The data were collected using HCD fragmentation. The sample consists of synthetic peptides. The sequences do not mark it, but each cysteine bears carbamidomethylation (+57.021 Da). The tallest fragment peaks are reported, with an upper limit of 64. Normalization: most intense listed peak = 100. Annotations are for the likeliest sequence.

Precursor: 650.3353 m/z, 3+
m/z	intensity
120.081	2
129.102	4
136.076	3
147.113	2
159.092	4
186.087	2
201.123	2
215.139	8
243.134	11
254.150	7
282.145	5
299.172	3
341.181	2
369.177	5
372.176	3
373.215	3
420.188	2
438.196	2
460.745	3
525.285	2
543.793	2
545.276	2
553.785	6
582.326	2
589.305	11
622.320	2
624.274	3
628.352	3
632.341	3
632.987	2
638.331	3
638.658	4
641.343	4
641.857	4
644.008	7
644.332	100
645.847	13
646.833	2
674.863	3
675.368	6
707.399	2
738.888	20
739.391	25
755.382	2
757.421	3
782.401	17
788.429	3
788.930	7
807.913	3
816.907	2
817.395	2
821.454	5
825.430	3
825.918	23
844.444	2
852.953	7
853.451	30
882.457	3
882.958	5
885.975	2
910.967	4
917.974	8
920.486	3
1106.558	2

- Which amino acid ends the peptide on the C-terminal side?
  The residue is lysine (K).

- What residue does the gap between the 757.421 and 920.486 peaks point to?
  The peaks are 163.065 apart, matching tyrosine (Y) with residue mass 163.063.

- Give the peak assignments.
  - 129.10: y1-18
- 136.08: immonium Y
- 147.11: y1
- 159.09: immonium W
- 186.09: b2
- 201.12: internal-IS
- 282.15: b3-17
- 299.17: b3
- 369.18: b4-17
- 420.19: internal-YQQ
- 460.75: y7^2+
- 545.28: y8-17^2+
- 553.79: y8^2+
- 589.31: y9^2+
- 644.33: prec-18^3+
- 645.85: y10^2+
- 738.89: y11^2+
- 739.39: y11^2+ M+1
- 755.38: b7-17
- 757.42: y6
- 782.40: y12^2+
- 816.91: y13-18^2+
- 817.40: y13-17^2+
- 825.43: b8-18
- 825.92: y13^2+
- 882.46: y14^2+
- 882.96: y14^2+ M+1
- 910.97: y15^2+
- 920.49: y7
- 1106.56: y8

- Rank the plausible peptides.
  QGISSWLAWYQQKPEK (firm)

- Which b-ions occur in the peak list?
  b2 and b3.

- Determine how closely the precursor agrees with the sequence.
  Error -0.1 ppm vs. calculated m/z 650.3354.

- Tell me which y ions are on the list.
  y1, y6, y7, y8, y9, y10, y11, y12, y13, y14 and y15.